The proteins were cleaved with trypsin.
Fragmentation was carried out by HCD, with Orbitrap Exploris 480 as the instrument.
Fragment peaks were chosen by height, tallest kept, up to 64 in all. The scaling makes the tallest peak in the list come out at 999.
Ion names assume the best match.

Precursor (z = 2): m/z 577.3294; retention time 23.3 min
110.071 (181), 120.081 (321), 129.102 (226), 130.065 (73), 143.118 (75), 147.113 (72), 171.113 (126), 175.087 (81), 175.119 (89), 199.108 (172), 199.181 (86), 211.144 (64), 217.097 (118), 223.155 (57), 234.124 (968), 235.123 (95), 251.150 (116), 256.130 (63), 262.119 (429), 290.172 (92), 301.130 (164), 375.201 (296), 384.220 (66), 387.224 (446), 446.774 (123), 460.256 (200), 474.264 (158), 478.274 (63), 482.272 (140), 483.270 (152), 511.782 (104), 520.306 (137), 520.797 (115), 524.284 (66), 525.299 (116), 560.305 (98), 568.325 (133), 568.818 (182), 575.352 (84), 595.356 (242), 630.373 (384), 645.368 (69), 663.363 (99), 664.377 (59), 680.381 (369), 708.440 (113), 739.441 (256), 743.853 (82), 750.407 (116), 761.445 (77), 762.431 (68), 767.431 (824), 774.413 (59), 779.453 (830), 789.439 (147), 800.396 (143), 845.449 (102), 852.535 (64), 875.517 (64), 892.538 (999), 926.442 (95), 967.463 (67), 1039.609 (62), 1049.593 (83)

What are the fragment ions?
y3 290.172
y4 387.224
y5 524.284
y6 680.381
y7 779.453
y8 892.538
y8(2+) 446.774
y9 1039.609
y9(2+) 520.306
b2 262.119
b3 375.201
b5 630.373
b6 767.431
b6(2+) 384.220
b8(2+) 483.270
b9(2+) 511.782
y2-H2O 171.113
y6-NH3 663.363
y7-H2O 761.445
y7-NH3 762.431
y8-NH3 875.517
b6-NH3 750.407
a2 234.124
a6 739.441
prec-H2O(2+) 568.325
prec-NH3(2+) 568.818
internal PT 199.108
internal PTG 256.130
immonium H 110.071
immonium F 120.081

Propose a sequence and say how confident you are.
NFLVRHPTGL
Confidence: 0.99

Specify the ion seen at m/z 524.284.
Assignment for m/z 524.284: y5, i.e. the last 5 residues (HPTGL), charge 1+.

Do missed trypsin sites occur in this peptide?
It contains 1, located after R5.

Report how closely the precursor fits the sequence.
The expected m/z is 577.3275, making the error +3.4 ppm.

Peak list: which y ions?
y3, y4, y5, y6, y7, y8 and y9.